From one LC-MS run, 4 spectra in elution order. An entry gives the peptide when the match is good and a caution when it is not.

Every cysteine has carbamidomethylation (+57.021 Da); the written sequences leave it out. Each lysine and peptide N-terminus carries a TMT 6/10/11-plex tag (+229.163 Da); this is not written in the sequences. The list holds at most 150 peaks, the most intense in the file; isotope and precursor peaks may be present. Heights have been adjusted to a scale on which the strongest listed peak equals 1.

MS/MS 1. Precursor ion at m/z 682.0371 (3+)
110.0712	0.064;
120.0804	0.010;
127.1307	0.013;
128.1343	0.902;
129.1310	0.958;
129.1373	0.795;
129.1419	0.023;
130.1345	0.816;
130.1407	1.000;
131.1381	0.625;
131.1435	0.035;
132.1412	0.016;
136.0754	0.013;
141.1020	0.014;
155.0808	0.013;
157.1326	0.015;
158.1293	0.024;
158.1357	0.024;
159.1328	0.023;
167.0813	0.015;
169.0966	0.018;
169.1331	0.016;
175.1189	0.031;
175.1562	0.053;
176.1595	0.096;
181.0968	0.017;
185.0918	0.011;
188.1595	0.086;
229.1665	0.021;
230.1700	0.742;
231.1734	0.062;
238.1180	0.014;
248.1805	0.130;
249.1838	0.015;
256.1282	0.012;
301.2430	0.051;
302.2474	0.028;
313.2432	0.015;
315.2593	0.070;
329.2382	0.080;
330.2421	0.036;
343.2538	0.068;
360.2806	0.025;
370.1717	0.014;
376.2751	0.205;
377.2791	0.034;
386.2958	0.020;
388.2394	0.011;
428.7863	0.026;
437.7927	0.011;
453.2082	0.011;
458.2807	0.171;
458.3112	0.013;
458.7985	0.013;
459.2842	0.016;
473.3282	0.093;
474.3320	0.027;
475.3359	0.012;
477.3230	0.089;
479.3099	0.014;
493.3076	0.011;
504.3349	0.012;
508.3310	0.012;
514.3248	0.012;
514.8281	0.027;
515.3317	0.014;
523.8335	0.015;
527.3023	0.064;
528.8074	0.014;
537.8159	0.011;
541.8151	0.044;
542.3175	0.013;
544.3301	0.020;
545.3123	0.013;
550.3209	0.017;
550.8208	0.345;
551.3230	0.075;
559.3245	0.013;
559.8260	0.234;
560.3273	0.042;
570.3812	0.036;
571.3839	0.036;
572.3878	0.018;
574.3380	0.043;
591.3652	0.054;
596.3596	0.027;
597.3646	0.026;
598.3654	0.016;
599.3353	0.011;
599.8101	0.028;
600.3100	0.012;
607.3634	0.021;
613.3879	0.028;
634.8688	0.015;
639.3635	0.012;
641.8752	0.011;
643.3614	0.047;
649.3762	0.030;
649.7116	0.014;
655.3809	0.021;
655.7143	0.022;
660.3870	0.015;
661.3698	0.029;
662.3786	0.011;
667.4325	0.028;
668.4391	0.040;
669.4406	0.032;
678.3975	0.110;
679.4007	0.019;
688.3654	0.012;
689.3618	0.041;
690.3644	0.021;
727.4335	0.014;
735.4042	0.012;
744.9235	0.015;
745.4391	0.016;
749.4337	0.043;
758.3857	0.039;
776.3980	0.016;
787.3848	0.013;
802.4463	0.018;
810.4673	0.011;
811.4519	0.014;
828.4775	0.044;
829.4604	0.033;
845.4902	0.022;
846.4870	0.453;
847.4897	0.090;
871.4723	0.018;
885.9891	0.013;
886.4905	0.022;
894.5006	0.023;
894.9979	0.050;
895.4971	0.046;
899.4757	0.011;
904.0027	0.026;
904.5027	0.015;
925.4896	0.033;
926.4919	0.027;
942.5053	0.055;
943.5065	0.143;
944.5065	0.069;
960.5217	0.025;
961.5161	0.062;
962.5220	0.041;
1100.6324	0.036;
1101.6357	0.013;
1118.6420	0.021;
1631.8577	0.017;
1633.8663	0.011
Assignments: {"127.1307": "reporter ion", "128.1343": "reporter ion", "129.1310": "reporter ion", "129.1373": "reporter ion", "129.1419": "reporter ion", "130.1345": "reporter ion", "130.1407": "reporter ion", "131.1381": "reporter ion", "131.1435": "reporter ion", "132.1412": "reporter ion 13C", "141.1020": "internal-PA-CO", "169.0966": "internal-PA", "230.1700": "tag ion", "231.1734": "tag ion 13C", "238.1180": "internal-PAS-H2O", "256.1282": "internal-PAS", "315.2593": "a1", "343.2538": "b1", "370.1717": "internal-PASN", "376.2751": "y1", "377.2791": "y1 13C", "458.2807": "b2", "459.2842": "b2 13C", "477.3230": "y2", "493.3076": "b5-H3PO4²⁺", "527.3023": "b3-H2O", "545.3123": "b3", "550.8208": "b6-H3PO4²⁺", "551.3230": "b6-H3PO4²⁺ 13C", "560.3273": "internal-DSK", "574.3380": "y3-NH3", "591.3652": "y3", "599.8101": "b6²⁺", "600.3100": "b6²⁺ 13C", "634.8688": "b8-H3PO4²⁺", "649.3762": "parent-H3PO4³⁺", "649.7116": "parent-H3PO4³⁺ 13C", "660.3870": "y4-H2O", "661.3698": "y4-NH3", "662.3786": "y4-NH3 13C", "678.3975": "y4", "679.4007": "y4 13C", "735.4042": "b10-H3PO4²⁺", "744.9235": "y10-H3PO4²⁺", "749.4337": "y5", "828.4775": "y6-H2O", "829.4604": "y6-NH3", "846.4870": "y6", "847.4897": "y6 13C", "943.5065": "y7-H2O", "944.5065": "y7-H2O 13C", "961.5161": "y7", "962.5220": "y7 13C", "1100.6324": "b6-H3PO4", "1101.6357": "b6-H3PO4 13C"}
Call: LDSKT[+79.9663]DPASNTK [moderate, 80%]; or LDS[+79.9663]KTDPASNTK [very weak, 20%]
The peaks do not settle the modification site.
Source protein: Nuclear receptor coactivator 2 (NCOA2, Q15596)

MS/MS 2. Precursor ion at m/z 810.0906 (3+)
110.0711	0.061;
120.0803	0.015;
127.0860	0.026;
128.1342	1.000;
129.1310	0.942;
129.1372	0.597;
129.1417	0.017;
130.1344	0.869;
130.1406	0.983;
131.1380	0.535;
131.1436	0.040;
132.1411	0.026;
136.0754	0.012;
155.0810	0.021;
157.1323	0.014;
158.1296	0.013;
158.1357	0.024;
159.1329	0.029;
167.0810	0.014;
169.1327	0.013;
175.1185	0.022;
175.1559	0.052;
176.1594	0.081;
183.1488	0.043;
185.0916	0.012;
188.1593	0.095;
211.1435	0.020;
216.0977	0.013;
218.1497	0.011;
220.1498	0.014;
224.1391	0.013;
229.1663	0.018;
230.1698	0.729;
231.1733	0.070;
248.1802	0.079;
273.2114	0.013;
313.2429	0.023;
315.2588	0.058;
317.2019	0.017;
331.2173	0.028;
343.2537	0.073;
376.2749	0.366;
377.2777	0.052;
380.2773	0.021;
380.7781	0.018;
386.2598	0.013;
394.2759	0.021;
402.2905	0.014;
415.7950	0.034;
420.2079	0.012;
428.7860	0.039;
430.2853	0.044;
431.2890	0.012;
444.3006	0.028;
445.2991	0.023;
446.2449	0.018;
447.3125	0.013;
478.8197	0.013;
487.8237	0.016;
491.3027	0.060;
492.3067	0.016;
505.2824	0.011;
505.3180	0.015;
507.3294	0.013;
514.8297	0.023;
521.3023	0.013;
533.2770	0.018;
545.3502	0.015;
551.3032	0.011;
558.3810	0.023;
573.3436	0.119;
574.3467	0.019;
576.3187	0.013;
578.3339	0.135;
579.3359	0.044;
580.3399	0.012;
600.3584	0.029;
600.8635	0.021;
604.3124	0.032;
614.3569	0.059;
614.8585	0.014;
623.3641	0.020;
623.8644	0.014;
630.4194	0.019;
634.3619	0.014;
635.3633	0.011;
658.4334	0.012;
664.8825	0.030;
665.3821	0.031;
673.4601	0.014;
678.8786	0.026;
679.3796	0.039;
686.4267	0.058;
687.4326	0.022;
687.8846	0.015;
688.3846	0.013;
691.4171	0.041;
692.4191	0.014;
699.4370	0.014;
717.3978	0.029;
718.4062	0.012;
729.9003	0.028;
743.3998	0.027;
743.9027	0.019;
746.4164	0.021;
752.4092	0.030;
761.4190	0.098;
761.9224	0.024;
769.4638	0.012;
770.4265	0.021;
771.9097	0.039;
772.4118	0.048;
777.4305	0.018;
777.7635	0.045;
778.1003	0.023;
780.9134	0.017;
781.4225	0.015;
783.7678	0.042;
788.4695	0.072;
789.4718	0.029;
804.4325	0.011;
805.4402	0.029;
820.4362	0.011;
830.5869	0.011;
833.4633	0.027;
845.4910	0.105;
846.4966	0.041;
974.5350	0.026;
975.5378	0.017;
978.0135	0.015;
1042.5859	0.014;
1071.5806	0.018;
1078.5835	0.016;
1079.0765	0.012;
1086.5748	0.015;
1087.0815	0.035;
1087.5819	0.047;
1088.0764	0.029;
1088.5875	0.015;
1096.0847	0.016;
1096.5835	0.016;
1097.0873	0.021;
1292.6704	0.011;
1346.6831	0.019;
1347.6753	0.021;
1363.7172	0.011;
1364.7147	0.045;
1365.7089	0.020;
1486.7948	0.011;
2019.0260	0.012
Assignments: {"128.1342": "reporter ion", "129.1310": "reporter ion", "129.1372": "reporter ion", "129.1417": "reporter ion", "130.1344": "reporter ion", "130.1406": "reporter ion", "131.1380": "reporter ion", "131.1436": "reporter ion", "132.1411": "reporter ion 13C", "230.1698": "tag ion", "231.1733": "tag ion 13C", "315.2588": "a1", "343.2537": "b1", "376.2749": "y1", "377.2777": "y1 13C", "394.2759": "b3²⁺", "402.2905": "a2", "428.7860": "b4-H3PO4²⁺", "430.2853": "b2", "431.2890": "b2 13C", "491.3027": "y2", "492.3067": "y2 13C", "578.3339": "y3", "579.3359": "y3 13C", "580.3399": "y3 13C2", "614.3569": "b8-H3PO4²⁺", "614.8585": "b8-H3PO4²⁺ 13C", "678.8786": "b9-H3PO4²⁺", "679.3796": "b9-H3PO4²⁺ 13C", "691.4171": "y4", "692.4191": "y4 13C", "743.3998": "b10-H3PO4²⁺", "743.9027": "b10-H3PO4²⁺ 13C", "771.9097": "b11-H3PO4²⁺", "772.4118": "b11-H3PO4²⁺ 13C", "777.4305": "parent-H3PO4³⁺", "777.7635": "parent-H3PO4³⁺ 13C", "778.1003": "parent-H3PO4³⁺ 13C2", "788.4695": "y5", "789.4718": "y5 13C", "820.4362": "b12-H3PO4²⁺", "845.4910": "y6", "846.4966": "y6 13C", "974.5350": "y7", "975.5378": "y7 13C", "978.0135": "b15-H3PO4²⁺"}
Call: LSKS[+79.9663]QGGEEEGPLSDK [very strong, 99%]
Molecular formula: C92[13C]12H174N22[15N]3O38P; Calculated monoisotopic mass: 2427.2503 Da; Source protein: Repressor of RNA polymerase III transcription MAF1 homolog (MAF1, Q9H063)

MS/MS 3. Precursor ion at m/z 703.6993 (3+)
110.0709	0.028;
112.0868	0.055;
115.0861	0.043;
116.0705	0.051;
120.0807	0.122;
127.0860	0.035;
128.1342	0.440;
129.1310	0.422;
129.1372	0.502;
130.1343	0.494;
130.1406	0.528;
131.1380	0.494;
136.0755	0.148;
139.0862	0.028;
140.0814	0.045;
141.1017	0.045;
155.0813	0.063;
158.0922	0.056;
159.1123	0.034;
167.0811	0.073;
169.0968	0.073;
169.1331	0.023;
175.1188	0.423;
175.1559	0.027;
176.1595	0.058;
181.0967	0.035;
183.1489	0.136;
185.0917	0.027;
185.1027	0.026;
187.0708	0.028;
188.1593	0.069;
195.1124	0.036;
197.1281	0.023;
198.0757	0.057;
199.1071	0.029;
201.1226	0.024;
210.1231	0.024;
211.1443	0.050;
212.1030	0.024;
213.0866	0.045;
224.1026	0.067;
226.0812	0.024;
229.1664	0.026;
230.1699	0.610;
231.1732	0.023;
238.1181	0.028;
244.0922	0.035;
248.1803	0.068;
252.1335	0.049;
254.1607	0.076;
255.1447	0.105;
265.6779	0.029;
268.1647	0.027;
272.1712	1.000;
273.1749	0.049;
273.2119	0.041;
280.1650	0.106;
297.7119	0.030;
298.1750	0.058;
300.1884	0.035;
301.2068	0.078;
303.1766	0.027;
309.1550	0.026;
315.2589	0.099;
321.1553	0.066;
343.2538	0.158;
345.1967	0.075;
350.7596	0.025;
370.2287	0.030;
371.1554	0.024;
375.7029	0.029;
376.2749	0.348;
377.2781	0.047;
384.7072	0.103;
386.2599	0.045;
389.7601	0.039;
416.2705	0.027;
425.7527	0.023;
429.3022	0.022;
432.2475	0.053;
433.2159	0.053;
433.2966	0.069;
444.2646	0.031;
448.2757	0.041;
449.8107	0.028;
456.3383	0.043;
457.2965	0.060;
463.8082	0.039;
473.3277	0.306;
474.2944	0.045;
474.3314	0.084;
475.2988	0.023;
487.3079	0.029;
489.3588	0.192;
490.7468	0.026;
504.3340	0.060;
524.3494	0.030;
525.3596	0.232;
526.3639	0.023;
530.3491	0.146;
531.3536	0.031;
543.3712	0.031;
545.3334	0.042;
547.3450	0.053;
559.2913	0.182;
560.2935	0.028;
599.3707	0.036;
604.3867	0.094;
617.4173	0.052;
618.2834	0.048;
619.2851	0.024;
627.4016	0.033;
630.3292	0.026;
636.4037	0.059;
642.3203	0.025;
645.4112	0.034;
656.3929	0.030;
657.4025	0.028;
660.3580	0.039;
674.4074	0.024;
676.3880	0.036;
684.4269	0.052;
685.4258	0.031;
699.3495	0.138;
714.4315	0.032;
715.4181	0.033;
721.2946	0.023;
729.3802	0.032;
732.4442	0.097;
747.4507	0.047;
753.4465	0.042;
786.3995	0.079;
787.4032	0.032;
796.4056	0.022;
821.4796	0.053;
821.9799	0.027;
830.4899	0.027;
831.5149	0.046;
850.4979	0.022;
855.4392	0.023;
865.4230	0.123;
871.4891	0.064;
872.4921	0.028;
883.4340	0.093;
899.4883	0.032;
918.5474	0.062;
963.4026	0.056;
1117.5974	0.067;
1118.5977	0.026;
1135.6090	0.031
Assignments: {"128.1342": "reporter ion", "129.1310": "reporter ion", "129.1372": "reporter ion", "130.1343": "reporter ion", "130.1406": "reporter ion", "131.1380": "reporter ion", "230.1699": "tag ion", "231.1732": "tag ion 13C", "345.1967": "b1", "376.2749": "y1", "377.2781": "y1 13C", "416.2705": "a2", "444.2646": "b2", "489.3588": "y2", "559.2913": "b3", "560.2935": "b3 13C", "604.3867": "y3", "630.3292": "b4", "699.3495": "b5-H3PO4", "714.4315": "y4-H2O", "715.4181": "y4-NH3", "732.4442": "y4", "796.4056": "b6-H3PO4", "831.5149": "y5", "883.4340": "b7-H3PO4", "918.5474": "y6", "963.4026": "b7-H2O"}
Call: DVDAS[+79.9663]PSPLSVQDLK [strong, 90%]; or DVDASPS[+79.9663]PLSVQDLK [very weak, 5%]
The peaks do not settle the modification site.
Molecular formula: C83[13C]8H152N19[15N]2O33P; Calculated monoisotopic mass: 2108.0808 Da; Source protein: SURP and G-patch domain-containing protein 1 (SUGP1, Q8IWZ8)

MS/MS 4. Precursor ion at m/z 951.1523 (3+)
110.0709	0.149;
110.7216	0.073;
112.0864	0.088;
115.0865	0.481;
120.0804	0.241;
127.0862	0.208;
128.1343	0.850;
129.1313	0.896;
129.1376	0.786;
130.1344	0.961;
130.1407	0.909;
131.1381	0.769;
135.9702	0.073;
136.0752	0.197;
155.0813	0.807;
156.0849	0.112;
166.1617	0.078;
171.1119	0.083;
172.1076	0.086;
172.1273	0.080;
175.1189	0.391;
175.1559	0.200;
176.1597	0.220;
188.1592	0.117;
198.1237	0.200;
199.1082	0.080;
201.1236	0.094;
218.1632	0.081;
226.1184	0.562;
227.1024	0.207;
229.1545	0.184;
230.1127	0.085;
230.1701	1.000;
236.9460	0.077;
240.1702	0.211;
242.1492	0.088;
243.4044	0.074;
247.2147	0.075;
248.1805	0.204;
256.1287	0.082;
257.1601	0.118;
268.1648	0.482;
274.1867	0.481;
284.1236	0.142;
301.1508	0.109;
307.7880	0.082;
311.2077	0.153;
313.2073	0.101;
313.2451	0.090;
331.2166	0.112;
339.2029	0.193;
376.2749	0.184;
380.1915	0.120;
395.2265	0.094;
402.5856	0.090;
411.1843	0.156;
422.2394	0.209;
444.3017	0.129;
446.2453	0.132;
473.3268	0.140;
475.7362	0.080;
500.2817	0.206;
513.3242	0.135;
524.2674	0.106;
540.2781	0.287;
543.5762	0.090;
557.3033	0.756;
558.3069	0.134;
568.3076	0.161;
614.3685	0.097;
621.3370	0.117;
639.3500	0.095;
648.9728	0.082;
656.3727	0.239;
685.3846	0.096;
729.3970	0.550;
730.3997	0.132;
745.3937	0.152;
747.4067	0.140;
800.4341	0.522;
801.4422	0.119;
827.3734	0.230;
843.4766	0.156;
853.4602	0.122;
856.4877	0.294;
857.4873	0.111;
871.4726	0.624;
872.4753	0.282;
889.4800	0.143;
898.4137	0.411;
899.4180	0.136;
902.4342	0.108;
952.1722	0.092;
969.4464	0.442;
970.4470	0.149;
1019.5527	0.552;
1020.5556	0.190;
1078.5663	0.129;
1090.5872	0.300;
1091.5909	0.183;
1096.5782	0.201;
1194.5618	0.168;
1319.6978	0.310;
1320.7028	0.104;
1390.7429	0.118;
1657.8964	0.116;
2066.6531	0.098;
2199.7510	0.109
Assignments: {"112.0864": "imm(R-NH3)", "127.0862": "internal-PG-CO", "128.1343": "reporter ion", "129.1313": "reporter ion", "129.1376": "reporter ion", "130.1344": "reporter ion", "130.1407": "reporter ion", "131.1381": "reporter ion", "136.0752": "imm(Y)", "155.0813": "internal-PG", "156.0849": "internal-PG 13C", "171.1119": "internal-GL", "175.1189": "y1", "198.1237": "internal-PQ-CO", "199.1082": "internal-PE-CO", "201.1236": "internal-LS", "226.1184": "internal-PQ", "227.1024": "internal-PE", "230.1127": "internal-TQ", "230.1701": "tag ion", "242.1492": "internal-GLA", "257.1601": "y2-NH3", "268.1648": "internal-PGL", "274.1867": "y2", "284.1236": "internal-GPE", "301.1508": "internal-ATQ", "331.2166": "b1", "339.2029": "internal-PGLA", "380.1915": "internal-PQPG", "444.3017": "b2", "500.2817": "y4", "513.3242": "b3-H2O", "540.2781": "y5-NH3", "557.3033": "y5", "558.3069": "y5 13C", "568.3076": "internal-PGLATQ", "614.3685": "b4-H3PO4", "639.3500": "y6-NH3", "656.3727": "y6", "729.3970": "b5-H3PO4", "730.3997": "b5-H3PO4 13C", "800.4341": "b6-H3PO4", "801.4422": "b6-H3PO4 13C", "827.3734": "b5", "856.4877": "y8", "857.4873": "y8 13C", "871.4726": "b7-H3PO4", "872.4753": "b7-H3PO4 13C", "898.4137": "b6", "899.4180": "b6 13C", "969.4464": "b7", "970.4470": "b7 13C", "1019.5527": "y9", "1020.5556": "y9 13C", "1090.5872": "y10", "1091.5909": "y10 13C", "1096.5782": "b9-H3PO4", "1194.5618": "b9", "1319.6978": "y12", "1320.7028": "y12 13C", "1390.7429": "y13", "1657.8964": "y16"}
Call: TLST[+79.9663]DAAPQPGLATQAYSLVGPEVR [weak, 50%]; or TLS[+79.9663]TDAAPQPGLATQAYSLVGPEVR [weak, 45%]
The peaks do not settle the modification site.
Source protein: CXADR-like membrane protein (CLMP, Q9H6B4)

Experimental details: The origin of the sample is Homo sapiens. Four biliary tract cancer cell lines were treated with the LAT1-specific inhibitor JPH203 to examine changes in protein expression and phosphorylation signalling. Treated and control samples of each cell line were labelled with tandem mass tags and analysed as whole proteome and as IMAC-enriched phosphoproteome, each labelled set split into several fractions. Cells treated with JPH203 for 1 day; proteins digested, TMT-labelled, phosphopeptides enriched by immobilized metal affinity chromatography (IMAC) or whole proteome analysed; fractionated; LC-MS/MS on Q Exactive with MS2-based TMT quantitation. The sample: strain: KKU-100; material: biliary tract cancer cells; extract: IMAC phosphopeptide enrichment. Cleavage enzyme: trypsin. The data come from Q Exactive.